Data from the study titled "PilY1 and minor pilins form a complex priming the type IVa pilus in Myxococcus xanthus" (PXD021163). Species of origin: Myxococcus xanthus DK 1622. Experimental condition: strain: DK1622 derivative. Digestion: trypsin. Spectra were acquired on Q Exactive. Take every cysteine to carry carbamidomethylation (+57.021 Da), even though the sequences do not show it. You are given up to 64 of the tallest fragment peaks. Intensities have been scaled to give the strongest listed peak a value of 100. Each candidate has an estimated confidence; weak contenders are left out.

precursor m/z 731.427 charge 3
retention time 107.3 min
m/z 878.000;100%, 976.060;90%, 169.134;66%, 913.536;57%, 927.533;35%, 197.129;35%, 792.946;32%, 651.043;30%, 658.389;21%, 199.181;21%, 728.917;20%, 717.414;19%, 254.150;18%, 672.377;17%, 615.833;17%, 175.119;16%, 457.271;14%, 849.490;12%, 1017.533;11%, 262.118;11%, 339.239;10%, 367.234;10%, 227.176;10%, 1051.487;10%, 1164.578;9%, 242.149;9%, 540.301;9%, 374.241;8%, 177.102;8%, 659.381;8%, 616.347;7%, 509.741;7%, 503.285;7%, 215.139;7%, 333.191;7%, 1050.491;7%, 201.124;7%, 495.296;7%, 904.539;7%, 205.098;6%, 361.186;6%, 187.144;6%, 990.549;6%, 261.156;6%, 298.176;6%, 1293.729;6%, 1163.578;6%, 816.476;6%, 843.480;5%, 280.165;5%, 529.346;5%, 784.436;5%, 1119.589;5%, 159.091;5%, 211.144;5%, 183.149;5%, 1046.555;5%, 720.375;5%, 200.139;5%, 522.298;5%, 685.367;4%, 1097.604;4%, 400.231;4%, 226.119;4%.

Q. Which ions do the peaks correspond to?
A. {"175.119": "y1 +R", "529.346": "y5", "658.389": "y6 +E", "1017.533": "y9 +PFD", "615.833": "y11(2+) +GR", "672.377": "y12(2+) +L", "728.917": "y13(2+) +I", "792.946": "y14(2+) +Q", "849.490": "y15(2+) +L", "878.000": "y16(2+) +G", "927.533": "y17(2+) +V", "976.060": "y18(2+) +P", "651.043": "y18(3+)", "242.149": "b3 +AGL", "495.296": "b6 +PVG", "784.436": "y14-17(2+)", "169.134": "int(PV-28)", "183.149": "int(LP-28)", "197.129": "int(PV)", "199.181": "int(IL-28)", "211.144": "int(LP)", "227.176": "int(IL)", "254.150": "int(PVG)", "367.234": "int(GLPV)"}

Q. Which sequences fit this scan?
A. AGLPVGLQILGRPFDEAGLLR
Estimated probability: 0.99